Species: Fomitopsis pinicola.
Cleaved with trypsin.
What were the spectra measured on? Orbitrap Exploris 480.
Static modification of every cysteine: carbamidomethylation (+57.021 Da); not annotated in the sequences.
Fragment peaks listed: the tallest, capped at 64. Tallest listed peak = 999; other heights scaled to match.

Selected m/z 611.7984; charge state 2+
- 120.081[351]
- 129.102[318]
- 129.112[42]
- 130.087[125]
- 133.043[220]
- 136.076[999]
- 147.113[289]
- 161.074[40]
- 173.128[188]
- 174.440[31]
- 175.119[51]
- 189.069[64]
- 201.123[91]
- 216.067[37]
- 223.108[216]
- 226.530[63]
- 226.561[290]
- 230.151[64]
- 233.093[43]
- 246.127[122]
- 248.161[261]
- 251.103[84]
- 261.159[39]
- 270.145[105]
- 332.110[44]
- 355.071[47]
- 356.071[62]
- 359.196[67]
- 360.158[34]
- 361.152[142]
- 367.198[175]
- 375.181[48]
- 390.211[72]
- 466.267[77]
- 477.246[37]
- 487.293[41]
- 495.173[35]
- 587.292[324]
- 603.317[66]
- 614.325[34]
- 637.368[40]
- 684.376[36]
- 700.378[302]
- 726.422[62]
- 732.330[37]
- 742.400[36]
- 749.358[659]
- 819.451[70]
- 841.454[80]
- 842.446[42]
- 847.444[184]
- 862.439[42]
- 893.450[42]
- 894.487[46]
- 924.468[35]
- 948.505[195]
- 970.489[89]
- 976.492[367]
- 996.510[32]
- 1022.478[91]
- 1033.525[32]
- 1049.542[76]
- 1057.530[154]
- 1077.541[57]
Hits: {"SLCIPFDQSR": "very strong, 99%"}
Monoisotopic mass: 1221.5812 Da
Precursor mass error: +0.8 ppm
Matched intensity: 25%
Neutral mass: 1221.582 Da
Fragment annotation:
- 120.081[351] <imm(F)>
- 129.102[318] <unassigned>
- 129.112[42] <imm(R)>
- 130.087[125] <unassigned>
- 133.043[220] <imm(C(cam))>
- 136.076[999] <unassigned>
- 147.113[289] <unassigned>
- 161.074[40] <unassigned>
- 173.128[188] <a2>
- 174.440[31] <unassigned>
- 175.119[51] <y1>
- 189.069[64] <unassigned>
- 201.123[91] <b2>
- 216.067[37] <unassigned>
- 223.108[216] <unassigned>
- 226.530[63] <unassigned>
- 226.561[290] <unassigned>
- 230.151[64] <unassigned>
- 233.093[43] <unassigned>
- 246.127[122] <unassigned>
- 248.161[261] <unassigned>
- 251.103[84] <unassigned>
- 261.159[39] <unassigned>
- 270.145[105] <unassigned>
- 332.110[44] <unassigned>
- 355.071[47] <unassigned>
- 356.071[62] <unassigned>
- 359.196[67] <unassigned>
- 360.158[34] <internal PFD>
- 361.152[142] <b3>
- 367.198[175] <unassigned>
- 375.181[48] <y6^2>
- 390.211[72] <y3>
- 466.267[77] <unassigned>
- 477.246[37] <unassigned>
- 487.293[41] <unassigned>
- 495.173[35] <unassigned>
- 587.292[324] <unassigned>
- 603.317[66] <unassigned>
- 614.325[34] <unassigned>
- 637.368[40] <unassigned>
- 684.376[36] <unassigned>
- 700.378[302] <unassigned>
- 726.422[62] <unassigned>
- 732.330[37] <y6-17>
- 742.400[36] <unassigned>
- 749.358[659] <y6>
- 819.451[70] <unassigned>
- 841.454[80] <unassigned>
- 842.446[42] <unassigned>
- 847.444[184] <unassigned>
- 862.439[42] <y7>
- 893.450[42] <unassigned>
- 894.487[46] <unassigned>
- 924.468[35] <unassigned>
- 948.505[195] <unassigned>
- 970.489[89] <unassigned>
- 976.492[367] <unassigned>
- 996.510[32] <unassigned>
- 1022.478[91] <y8>
- 1033.525[32] <unassigned>
- 1049.542[76] <unassigned>
- 1057.530[154] <unassigned>
- 1077.541[57] <unassigned>
Probable co-eluting peptide: RAPFDLFETK, 2+, precursor 612.32. Ions: y1 at 147.113, y2 at 248.161, b5 at 587.292, b6 at 700.378, b7 at 847.444, b8 at 976.492, y8 at 996.510, b9 at 1077.541